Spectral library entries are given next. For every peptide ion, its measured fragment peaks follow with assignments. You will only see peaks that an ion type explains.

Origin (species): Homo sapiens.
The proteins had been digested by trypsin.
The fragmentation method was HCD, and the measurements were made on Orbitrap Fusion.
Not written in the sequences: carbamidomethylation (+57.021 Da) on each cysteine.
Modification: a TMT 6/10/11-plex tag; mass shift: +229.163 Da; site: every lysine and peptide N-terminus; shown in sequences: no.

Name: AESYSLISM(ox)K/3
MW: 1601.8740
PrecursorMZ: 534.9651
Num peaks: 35
136.076 9 immonium Y
173.128 3 int(SL-CO)
201.123 5 int(SL)
230.159 4 y2-CH4SO 2+
230.170 13 tag ion
235.075 2 int(SM(ox))
262.159 4 y2 2+
273.212 2 a1
273.676 14 y3-CH4SO 2+
296.669 2 y3-H2O 2+
301.207 2 b1
305.675 15 y3 2+
362.217 2 y4 2+
376.275 42 y1
430.250 8 b2
459.313 17 y2-CH4SO
499.271 4 b3-H2O
517.282 20 b3
523.311 21 y2
546.345 87 y3-CH4SO
592.332 4 y3-H2O
610.343 91 y3
643.325 3 y9-NH3 2+
652.351 6 a4
659.430 17 y4-CH4SO
662.335 3 b4-H2O
680.345 28 b4
723.429 13 y4
739.383 9 a5
749.367 62 b5-H2O
767.378 100 b5
852.467 13 a6
862.452 23 b6-H2O
880.462 69 b6
993.546 5 b7
Confidence: near certain

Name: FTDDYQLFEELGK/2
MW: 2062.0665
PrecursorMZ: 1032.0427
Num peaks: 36
120.081 6 immonium F
230.170 93 tag ion
349.243 16 a1
376.275 35 y1
377.238 31 b1
433.297 52 y2
478.286 13 b2
546.381 42 y3
593.313 51 b3
657.414 6 y4-H2O
675.424 34 y4
708.341 100 b4
786.459 4 y5-H2O
804.468 28 y5
843.408 6 a5
871.403 26 b5
951.536 47 y6
971.468 17 a6
999.462 60 b6
1023.035 29 prec-H2O 2+
1064.619 30 y7
1084.551 8 a7
1112.546 41 b7
1175.655 7 y8-NH3
1192.677 20 y8
1242.584 3 b8-NH3
1259.612 20 b8
1355.742 40 y9
1388.655 25 b9
1470.769 26 y10
1489.705 4 a10
1517.700 27 b10
1585.807 7 y11
1586.799 8 y11 isotope
1630.787 13 b11
1686.838 17 y12
Confidence: near certain

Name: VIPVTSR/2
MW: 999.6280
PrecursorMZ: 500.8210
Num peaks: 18
112.087 11 immonium R-NH3
158.092 19 y1-NH3
175.119 80 y1
230.170 81 tag ion
245.125 22 y2-NH3
262.151 7 y2
301.243 26 a1
329.238 67 b1
346.172 18 y3-NH3
414.327 12 a2
442.323 100 b2
491.816 31 prec-H2O 2+
542.293 19 y5-NH3
559.320 71 y5
610.450 9 a4
638.444 56 b4
672.405 59 y6
739.492 32 b5
Confidence: near certain